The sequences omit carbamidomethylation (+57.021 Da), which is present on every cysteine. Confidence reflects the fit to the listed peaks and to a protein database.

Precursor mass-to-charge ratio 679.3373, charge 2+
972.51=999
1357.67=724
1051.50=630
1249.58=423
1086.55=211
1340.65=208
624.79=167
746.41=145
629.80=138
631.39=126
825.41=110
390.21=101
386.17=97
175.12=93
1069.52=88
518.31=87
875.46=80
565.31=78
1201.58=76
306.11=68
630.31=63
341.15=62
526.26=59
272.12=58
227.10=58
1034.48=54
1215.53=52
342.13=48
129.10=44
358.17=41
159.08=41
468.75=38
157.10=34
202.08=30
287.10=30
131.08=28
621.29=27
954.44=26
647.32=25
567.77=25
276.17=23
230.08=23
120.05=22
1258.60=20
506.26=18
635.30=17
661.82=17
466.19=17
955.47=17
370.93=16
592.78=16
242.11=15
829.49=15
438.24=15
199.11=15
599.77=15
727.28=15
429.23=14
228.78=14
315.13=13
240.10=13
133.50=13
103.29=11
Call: VGDNPEDIKNTR
Posterior probability: 99%
Modifications: none
Calculated monoisotopic mass: 1356.6634 Da
Error: -2.4 ppm
Explained intensity: 61%
Organism: Flavobacterium johnsoniae
Neutral mass: 1356.660 Da
Termini: one end was not made by the enzyme
Order taken from the database: none
Ions assigned:
- y8, 972.51
- precursor, 1357.67
- y9, 1086.55
- y6, 746.41
- y11^2+, 629.80
- y5, 631.39
- y3, 390.21
- b4, 386.17
- y1, 175.12
- y9-NH3, 1069.52
- y4, 518.31
- y7, 875.46
- y10, 1201.58
- int NPE, 341.15
- b3, 272.12
- int PE, 227.10
- int PED, 342.13
- a2, 129.10
- a4, 358.17
- b2, 157.10
- int DN-CO, 202.08
- int GDN, 287.10
- y11-NH3^2+, 621.29
- y2, 276.17
- int DN, 230.08
- y11, 1258.60
- b5-NH3, 466.19
- y10-NH3^2+, 592.78
- y7^2+, 438.24
- int PE-CO, 199.11
- b7, 727.28
- y7-H2O^2+, 429.23

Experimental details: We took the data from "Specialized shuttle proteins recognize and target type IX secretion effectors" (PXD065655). The biological source of the sample is Flavobacterium johnsoniae. Experimental condition: strain: CJ1827 (streptomycin-resistant derivative of ATCC 17061); material: cell lysate; medium: Casitone Yeast Extract (CYE); extract: anti-GFP co-immunoprecipitation after DSSO cross-linking. enzyme=trypsin. Instrument = Q Exactive Plus. Charge deconvolution was applied to those fragments whose charge was readable.